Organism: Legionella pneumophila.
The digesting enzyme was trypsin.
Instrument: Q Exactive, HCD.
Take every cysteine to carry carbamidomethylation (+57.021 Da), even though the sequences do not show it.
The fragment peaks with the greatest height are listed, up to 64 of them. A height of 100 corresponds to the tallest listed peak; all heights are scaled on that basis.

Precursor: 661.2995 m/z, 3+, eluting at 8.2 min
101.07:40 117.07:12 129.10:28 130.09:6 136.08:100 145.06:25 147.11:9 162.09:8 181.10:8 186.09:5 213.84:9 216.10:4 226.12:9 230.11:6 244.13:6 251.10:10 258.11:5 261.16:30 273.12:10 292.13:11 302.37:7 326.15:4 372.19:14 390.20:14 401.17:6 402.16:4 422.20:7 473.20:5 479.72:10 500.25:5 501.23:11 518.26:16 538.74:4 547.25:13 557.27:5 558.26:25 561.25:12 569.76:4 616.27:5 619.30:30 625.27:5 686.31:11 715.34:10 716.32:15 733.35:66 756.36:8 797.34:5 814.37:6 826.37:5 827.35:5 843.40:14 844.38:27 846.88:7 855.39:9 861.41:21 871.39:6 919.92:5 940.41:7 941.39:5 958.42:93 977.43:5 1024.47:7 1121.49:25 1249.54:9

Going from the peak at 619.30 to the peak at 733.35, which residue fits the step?
Peak-to-peak difference 114.05; matches asparagine (N), residue mass 114.04.

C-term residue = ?
K, that is, lysine.

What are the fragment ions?
y1 147.11 | y2 261.16 | y3 390.20 | y4 518.26 | y5 619.30 | y6 733.35 | y7 861.41 | y8 1024.47 | y14(2+) 855.39 | b2 145.06 | b3 273.12 | b4 402.16 | b5 558.26 | b7 756.36 | b8 843.40 | b8(2+) 422.20 | b9 958.42 | b9(2+) 479.72 | b10 1121.49 | b10(2+) 561.25 | b11 1249.54 | b11(2+) 625.27 | y1-18 129.10 | y1-17 130.09 | y2-17 244.13 | y3-18 372.19 | y4-18 500.25 | y4-17 501.23 | y6-18 715.34 | y6-17 716.32 | y7-17 844.38 | y14-17(2+) 846.88 | b8-17 826.37 | b9-18 940.41 | b9-17 941.39 | b11-18(2+) 616.27 | a2 117.07 | internal-GQ 186.09 | internal-NT 216.10 | internal-TQ 230.11 | internal-QE 258.11 | internal-YQ 292.13 | internal-PTSD 401.17 | internal-NTQE 473.20 | Imm-Q 101.07 | Imm-Y 136.08

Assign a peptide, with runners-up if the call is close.
1. SGQERPTSDYQNTQENK (99%)

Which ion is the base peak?
The signal at m/z 136.08 corresponds to Imm-Y, namely the immonium ion of tyrosine.